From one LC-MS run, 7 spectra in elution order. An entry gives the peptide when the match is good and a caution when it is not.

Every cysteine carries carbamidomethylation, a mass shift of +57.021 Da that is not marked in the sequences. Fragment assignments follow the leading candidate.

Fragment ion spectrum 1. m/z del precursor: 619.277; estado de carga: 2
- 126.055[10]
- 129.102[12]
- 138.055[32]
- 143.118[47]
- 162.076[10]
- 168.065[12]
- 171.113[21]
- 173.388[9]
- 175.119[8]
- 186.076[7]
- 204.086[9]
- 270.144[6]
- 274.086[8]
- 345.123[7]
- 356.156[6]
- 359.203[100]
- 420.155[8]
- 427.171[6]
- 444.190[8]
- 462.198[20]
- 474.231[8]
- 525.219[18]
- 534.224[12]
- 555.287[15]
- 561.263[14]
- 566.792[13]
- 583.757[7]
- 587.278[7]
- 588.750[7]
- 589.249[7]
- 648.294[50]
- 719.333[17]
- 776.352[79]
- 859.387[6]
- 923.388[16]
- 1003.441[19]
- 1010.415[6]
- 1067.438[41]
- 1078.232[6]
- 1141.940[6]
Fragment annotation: no ion series assigned
Candidates, best first: no reliable match

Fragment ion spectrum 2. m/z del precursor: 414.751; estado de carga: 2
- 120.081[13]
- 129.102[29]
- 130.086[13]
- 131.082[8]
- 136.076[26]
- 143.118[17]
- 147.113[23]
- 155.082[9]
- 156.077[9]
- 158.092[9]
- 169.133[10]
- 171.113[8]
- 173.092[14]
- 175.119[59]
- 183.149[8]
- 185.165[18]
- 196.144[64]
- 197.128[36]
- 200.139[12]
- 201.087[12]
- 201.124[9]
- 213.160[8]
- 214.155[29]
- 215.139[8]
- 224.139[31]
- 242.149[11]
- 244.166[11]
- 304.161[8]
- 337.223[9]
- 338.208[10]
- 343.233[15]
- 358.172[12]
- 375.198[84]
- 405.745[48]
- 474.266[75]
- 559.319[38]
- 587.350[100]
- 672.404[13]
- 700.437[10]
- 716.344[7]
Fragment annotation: no ion series assigned
Candidates, best first: not identified

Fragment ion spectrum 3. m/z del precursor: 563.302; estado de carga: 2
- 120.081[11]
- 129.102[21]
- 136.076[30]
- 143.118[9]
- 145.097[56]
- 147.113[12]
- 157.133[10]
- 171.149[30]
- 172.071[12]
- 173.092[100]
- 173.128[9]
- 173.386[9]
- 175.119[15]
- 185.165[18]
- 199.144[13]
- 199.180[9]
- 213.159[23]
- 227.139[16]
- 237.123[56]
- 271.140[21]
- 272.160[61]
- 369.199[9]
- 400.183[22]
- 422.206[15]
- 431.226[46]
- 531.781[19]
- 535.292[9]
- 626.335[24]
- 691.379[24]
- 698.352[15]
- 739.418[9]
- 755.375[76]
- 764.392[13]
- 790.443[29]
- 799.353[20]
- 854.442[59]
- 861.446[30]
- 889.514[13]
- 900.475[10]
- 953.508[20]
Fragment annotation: 147.113: y1 | 422.206: y3 | 535.292: y4 | 698.352: y5 | 755.375: y6 | 854.442: y7 | 953.508: y8 | 173.092: b2 | 272.160: b3 | 129.102: y1-18 | 691.379: y6-64 | 790.443: y7-64 | 889.514: y8-64 | 145.097: a2 | 171.149: int(VV-28) | 199.144: int(VV) | 136.076: immonium Y
Candidates, best first: {"TAVVGYLM[+15.9949]QK": "99%"}
Matched intensity: 58%

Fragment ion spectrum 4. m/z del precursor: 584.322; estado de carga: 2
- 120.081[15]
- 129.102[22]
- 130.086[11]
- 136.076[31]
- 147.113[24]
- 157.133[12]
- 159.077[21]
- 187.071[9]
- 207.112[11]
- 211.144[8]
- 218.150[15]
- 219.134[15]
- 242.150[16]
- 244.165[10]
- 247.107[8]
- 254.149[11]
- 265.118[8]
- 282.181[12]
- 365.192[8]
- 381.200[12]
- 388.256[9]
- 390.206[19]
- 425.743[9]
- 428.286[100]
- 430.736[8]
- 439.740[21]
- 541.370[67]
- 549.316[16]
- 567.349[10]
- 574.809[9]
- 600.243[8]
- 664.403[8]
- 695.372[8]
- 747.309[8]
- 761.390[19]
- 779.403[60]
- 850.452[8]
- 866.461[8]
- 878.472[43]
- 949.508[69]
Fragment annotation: 219.134: y2 | 365.192: b3 | 549.316: b5 | 779.403: b7 | 390.206: b7^2+ | 878.472: b8 | 439.740: b8^2+ | 949.508: b9 | 761.390: b7-18 | 381.200: b7-18^2+ | 430.736: b8-18^2+
Candidates, best first: {"VHQALTEVAIS": "99%"}
Matched intensity: 37%

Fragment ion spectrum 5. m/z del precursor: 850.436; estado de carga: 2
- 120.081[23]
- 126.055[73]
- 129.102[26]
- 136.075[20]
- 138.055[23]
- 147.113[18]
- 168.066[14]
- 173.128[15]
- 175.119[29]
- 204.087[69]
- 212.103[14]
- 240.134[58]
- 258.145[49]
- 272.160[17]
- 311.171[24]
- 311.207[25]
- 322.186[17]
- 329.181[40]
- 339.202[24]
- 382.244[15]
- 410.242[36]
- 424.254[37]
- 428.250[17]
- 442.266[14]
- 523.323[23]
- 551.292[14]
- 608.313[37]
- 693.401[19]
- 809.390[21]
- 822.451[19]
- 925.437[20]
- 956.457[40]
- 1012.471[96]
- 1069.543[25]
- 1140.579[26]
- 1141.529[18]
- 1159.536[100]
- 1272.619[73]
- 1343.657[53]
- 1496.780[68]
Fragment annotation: 175.119: y1 | 322.186: y2 | 551.292: y4 | 608.313: y5 | 925.437: y6 | 1012.471: y7 | 1159.536: y8 | 1272.619: y9 | 1343.657: y10 | 258.145: b3 | 428.250: b5 | 1141.529: y8-18 | 240.134: b3-18 | 339.202: b4-18 | 410.242: b5-18 | 523.323: b6-18 | 129.102: a2 | 272.160: int(TVA) | 329.181: int(GTVA) | 120.081: immonium F
Candidates, best first: {"VGTVALFSN[+203.0794]GTQFR": "90%"}
Matched intensity: 57%

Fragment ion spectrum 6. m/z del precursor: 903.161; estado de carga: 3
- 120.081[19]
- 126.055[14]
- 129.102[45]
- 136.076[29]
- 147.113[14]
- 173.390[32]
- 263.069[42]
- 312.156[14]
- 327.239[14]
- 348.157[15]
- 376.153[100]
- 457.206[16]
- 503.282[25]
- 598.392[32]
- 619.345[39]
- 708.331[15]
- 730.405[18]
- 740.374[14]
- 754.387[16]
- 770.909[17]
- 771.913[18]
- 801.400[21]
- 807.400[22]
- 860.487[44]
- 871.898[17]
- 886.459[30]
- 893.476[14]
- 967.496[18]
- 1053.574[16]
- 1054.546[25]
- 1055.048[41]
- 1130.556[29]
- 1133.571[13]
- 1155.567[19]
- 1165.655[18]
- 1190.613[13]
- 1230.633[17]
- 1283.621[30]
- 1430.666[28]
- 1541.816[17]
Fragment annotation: 147.113: y1 | 503.282: y4 | 754.387: y6 | 967.496: y8 | 1130.556: y9 | 770.909: y13^2+ | 1054.546: y19^2+ | 1133.571: y21^2+ | 327.239: b3 | 598.392: b6 | 1165.655: b12 | 129.102: y1-18 | 730.405: b15-17^2+ | 136.076: immonium Y | 1055.048: y19^2+ isotope
Candidates, best first: {"KVVISAPAGNDLPTIVYNVNHNELK at M+2": "90%"}
Matched intensity: 36%

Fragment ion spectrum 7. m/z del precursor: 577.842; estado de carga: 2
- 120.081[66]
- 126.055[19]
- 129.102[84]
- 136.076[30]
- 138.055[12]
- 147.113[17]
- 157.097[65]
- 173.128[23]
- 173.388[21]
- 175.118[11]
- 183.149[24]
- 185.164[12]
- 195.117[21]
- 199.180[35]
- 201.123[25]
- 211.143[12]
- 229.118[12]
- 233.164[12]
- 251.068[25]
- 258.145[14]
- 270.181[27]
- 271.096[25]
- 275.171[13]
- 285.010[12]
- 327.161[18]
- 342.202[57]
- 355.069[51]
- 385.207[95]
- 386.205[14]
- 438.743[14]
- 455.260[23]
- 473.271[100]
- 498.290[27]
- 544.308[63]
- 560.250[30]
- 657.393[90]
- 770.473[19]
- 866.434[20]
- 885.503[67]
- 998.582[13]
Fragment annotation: 147.113: y1 | 275.171: y2 | 473.271: y4 | 544.308: y5 | 657.393: y6 | 770.473: y7 | 885.503: y8 | 998.582: y9 | 157.097: b1 | 270.181: b2 | 385.207: b3 | 498.290: b4 | 258.145: y2-17 | 455.260: y4-18 | 129.102: a1 | 201.123: int(ID-28) | 229.118: int(ID) | 342.202: int(IDI)
Candidates, best first: {"[+43.0058]-LIDIIAPTQK": "90%"}
Matched intensity: 62%

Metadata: The sample: organism: human gut microbiota; material: fecal microbes (stool). Digested with trypsin. Acquisition details: instrument Orbitrap Fusion, fragmentation HCD.